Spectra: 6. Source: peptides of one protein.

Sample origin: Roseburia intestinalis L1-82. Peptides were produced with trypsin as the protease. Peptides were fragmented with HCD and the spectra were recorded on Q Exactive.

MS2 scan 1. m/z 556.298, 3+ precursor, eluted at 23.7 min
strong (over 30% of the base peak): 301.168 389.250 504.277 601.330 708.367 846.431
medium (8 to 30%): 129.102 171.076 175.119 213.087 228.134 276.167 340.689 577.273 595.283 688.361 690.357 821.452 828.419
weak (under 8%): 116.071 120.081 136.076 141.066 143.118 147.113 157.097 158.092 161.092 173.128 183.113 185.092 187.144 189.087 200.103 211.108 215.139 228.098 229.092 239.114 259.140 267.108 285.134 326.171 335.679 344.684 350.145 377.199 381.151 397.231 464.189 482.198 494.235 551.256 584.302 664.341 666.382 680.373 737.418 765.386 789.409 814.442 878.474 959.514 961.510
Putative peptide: INEHTLIGTSPDITR
Confidence: confident
Marked peaks:
  175.119 y1
  276.167 y2
  389.250 y3
  504.277 y4
  601.330 y5
  301.168 y5^2+
  688.361 y6
  344.684 y6^2+
  789.409 y7
  846.431 y8
  959.514 y9
  228.134 b2
  494.235 b4
  595.283 b5
  708.367 b6
  821.452 b7
  878.474 b8
  158.092 y1-NH3
  259.140 y2-NH3
  584.302 y5-NH3
  335.679 y6-H2O^2+
  828.419 y8-H2O
  211.108 b2-NH3
  577.273 b5-H2O
  690.357 b6-H2O
  961.510 b9-H2O
  680.373 a6
  157.097 int. SP-CO
  161.092 int. TS-CO
  171.076 int. TS-H2O
  185.092 int. SP
  187.144 int. TL-CO
  189.087 int. TS
  213.087 int. PD
  215.139 int. TL
  239.114 int. HT
  267.108 int. EH
  326.171 int. PDI
  381.151 int. NEH
  482.198 int. NEHT

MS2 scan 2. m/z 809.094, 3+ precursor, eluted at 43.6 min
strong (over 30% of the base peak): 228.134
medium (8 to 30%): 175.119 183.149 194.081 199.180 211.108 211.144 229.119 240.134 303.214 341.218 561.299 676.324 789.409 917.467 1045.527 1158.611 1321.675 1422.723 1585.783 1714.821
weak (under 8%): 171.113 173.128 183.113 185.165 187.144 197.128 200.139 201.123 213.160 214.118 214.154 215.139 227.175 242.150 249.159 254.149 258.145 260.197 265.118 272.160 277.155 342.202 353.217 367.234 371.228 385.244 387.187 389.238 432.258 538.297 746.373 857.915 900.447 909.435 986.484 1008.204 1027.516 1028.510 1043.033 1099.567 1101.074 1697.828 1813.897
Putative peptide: VQIIGTVEYTYLQQLDEEKR
Confidence: confident
Marked peaks:
  175.119 y1
  303.214 y2
  432.258 y3
  561.299 y4
  676.324 y5
  789.409 y6
  917.467 y7
  1045.527 y8
  1158.611 y9
  1321.675 y10
  1422.723 y11
  1585.783 y12
  1714.821 y13
  857.915 y13^2+
  1813.897 y14
  986.484 y16^2+
  1043.033 y17^2+
  1099.567 y18^2+
  228.134 b2
  341.218 b3
  900.447 y7-NH3
  1027.516 y8-H2O
  211.108 b2-NH3
  200.139 a2
  171.113 int. IG
  173.128 int. TV-CO
  183.113 int. TV-H2O
  199.180 int. II-CO
  201.123 int. TV
  214.154 int. QI-CO
  227.175 int. II
  229.119 int. VE
  240.134 int. EK-H2O
  242.150 int. QI
  249.159 int. YL-CO
  254.149 int. IGT-H2O
  258.145 int. EK
  265.118 int. YT
  272.160 int. IGT
  277.155 int. YL
  371.228 int. IGTV
  385.244 int. IIGT
  387.187 int. EEK

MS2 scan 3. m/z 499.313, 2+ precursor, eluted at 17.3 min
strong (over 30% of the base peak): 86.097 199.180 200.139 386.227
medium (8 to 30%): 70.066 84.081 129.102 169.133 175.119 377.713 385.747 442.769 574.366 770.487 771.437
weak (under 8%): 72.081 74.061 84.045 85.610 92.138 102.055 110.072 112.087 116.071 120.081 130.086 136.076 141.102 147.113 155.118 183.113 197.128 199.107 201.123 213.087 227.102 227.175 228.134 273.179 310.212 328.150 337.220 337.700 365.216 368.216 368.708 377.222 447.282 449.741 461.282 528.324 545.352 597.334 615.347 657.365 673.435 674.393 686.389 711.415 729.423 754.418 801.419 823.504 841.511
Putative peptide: NIPVLGTKR
Confidence: confident
Marked peaks:
  175.119 y1
  461.282 y4
  574.366 y5
  673.435 y6
  337.220 y6^2+
  770.487 y7
  385.747 y7^2+
  228.134 b2
  823.504 b8
  200.139 a2
  310.212 int. IPV
  70.066 imm P
  72.081 imm V
  74.061 imm T
  84.081 imm K-NH3
  86.097 imm L/I
  112.087 imm R-NH3

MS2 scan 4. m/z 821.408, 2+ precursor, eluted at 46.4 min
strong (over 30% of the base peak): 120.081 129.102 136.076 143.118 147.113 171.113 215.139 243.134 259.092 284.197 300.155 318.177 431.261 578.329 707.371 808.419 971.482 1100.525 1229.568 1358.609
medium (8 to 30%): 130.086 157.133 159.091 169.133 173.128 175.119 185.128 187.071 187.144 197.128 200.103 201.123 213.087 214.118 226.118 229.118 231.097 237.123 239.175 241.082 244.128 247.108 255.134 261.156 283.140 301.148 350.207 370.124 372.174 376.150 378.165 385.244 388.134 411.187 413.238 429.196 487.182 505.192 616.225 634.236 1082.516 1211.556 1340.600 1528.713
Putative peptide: LGLEEEYTEFLGNK
Confidence: confident
Marked peaks:
  147.113 y1
  261.156 y2
  318.177 y3
  431.261 y4
  578.329 y5
  707.371 y6
  808.419 y7
  971.482 y8
  1100.525 y9
  1229.568 y10
  1358.609 y11
  1528.713 y13
  171.113 b2
  284.197 b3
  413.238 b4
  1211.556 b10
  129.102 y1-H2O
  130.086 y1-NH3
  244.128 y2-NH3
  301.148 y3-NH3
  1082.516 y9-H2O
  1340.600 y11-H2O
  143.118 a2
  385.244 a4
  213.087 int. TE-H2O
  215.139 int. LE-CO
  231.097 int. TE
  241.082 int. EE-H2O
  243.134 int. LE
  259.092 int. EE
  300.155 int. GLE
  370.124 int. EEE-H2O
  372.174 int. LEE
  378.165 int. TEF
  388.134 int. EEE
  429.196 int. GLEE
  120.081 imm F
  136.076 imm Y

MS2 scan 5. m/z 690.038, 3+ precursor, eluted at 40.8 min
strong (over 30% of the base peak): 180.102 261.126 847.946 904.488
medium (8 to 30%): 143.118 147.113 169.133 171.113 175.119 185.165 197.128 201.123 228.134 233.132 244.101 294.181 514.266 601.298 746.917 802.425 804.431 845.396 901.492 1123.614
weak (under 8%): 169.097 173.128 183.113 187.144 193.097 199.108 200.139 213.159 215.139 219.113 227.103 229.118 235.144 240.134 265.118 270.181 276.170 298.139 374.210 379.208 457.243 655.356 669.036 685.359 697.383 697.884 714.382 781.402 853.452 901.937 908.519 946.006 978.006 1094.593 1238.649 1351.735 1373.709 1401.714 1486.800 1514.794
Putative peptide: IM[+15.9949]ISDVNRPALQLSGYFK
Confidence: confident
Marked peaks:
  147.113 y1
  294.181 y2
  457.243 y3
  514.266 y4
  601.298 y5
  714.382 y6
  1123.614 y10
  697.383 y12^2+
  746.917 y13^2+
  804.431 y14^2+
  847.946 y15^2+
  904.488 y16^2+
  978.006 y17^2+
  261.126 b2
  374.210 b3
  276.170 y2-H2O
  946.006 y17-CH4SO^2+
  197.128 b2-CH4SO
  233.132 a2
  697.884 y12^2+ 13C

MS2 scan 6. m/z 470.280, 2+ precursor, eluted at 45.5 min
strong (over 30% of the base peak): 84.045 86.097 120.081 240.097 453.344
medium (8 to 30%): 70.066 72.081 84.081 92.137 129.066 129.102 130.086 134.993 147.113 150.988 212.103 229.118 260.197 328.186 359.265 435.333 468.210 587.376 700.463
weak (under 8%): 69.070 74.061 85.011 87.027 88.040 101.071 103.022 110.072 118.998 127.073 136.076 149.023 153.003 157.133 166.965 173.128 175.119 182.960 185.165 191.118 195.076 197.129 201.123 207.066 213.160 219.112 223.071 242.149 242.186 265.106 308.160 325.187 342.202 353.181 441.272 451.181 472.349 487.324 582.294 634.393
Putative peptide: [-17.0265]-QQIDLVIK
Confidence: confident
Marked peaks:
  147.113 y1
  260.197 y2
  359.265 y3
  472.349 y4
  587.376 y5
  700.463 y6
  240.097 b2
  353.181 b3
  468.210 b4
  129.102 y1-H2O
  130.086 y1-NH3
  242.186 y2-H2O
  223.071 b2-NH3
  451.181 b4-NH3
  84.045 a1
  212.103 a2
  325.187 a3
  185.165 int. LV-CO
  201.123 int. ID-CO
  213.160 int. LV
  229.118 int. ID
  242.149 int. QI
  328.186 int. DLV
  342.202 int. IDL
  441.272 int. IDLV
  72.081 imm V
  84.081 imm K-NH3
  86.097 imm L/I
  88.040 imm D
  101.071 imm Q

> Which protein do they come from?
HPr kinase/phosphorylase (hprK, C7G5E5).

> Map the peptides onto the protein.
IMISDVNRPALQLSGYFK (29-46), VQIIGTVEYTYLQQLDEEKR (53-72), NIPVLGTKR (107-115), INEHTLIGTSPDITR (185-199), QQIDLVIK (225-232), LGLEEEYTEFLGNK (245-258).

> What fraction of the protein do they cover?
The peptides cover 84 of the 313 residues, i.e. 27%.